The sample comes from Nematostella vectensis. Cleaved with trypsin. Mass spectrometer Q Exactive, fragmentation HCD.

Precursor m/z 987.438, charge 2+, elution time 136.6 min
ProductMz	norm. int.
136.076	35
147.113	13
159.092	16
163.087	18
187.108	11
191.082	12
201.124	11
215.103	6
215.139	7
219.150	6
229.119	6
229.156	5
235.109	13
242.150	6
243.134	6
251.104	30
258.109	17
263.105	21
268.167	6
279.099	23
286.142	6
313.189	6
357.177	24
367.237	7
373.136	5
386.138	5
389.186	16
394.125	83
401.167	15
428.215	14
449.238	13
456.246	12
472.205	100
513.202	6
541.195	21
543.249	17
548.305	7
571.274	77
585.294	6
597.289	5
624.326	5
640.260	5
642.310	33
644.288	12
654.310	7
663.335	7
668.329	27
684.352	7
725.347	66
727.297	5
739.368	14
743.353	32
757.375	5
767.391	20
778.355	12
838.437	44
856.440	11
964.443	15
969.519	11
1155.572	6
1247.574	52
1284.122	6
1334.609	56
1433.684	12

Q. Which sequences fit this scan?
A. DYDFVSPWWDDVSSGAK
Est. probability: 0.99
Close rivals: none close

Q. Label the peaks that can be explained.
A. 136.076 is immonium Y, 147.113 is y1, 159.092 is immonium W, 201.124 is y2-NH3, 251.104 is a2, 279.099 is b2, 394.125 is b3, 449.238 is y5, 513.202 is a4, 541.195 is b4, 548.305 is y6, 640.260 is b5, 663.335 is y7, 727.297 is b6, 778.355 is y8, 964.443 is y9, 1247.574 is y11, 1334.609 is y12, 1433.684 is y13

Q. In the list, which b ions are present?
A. b2, b3, b4, b5 and b6.

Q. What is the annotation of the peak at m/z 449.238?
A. You are looking at y5 at m/z 449.238, which corresponds to the last 5 residues (SSGAK), charge 1+.

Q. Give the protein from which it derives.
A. Calcium/calmodulin-dependent protein kinase type IV (NEMVEDRAFT_v1g184645, A7S1X1), residues 229 to 245; the same sequence is also encoded elsewhere (other genes: 1).

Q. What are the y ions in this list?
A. y1, y5, y6, y7, y8, y9, y11, y12 and y13.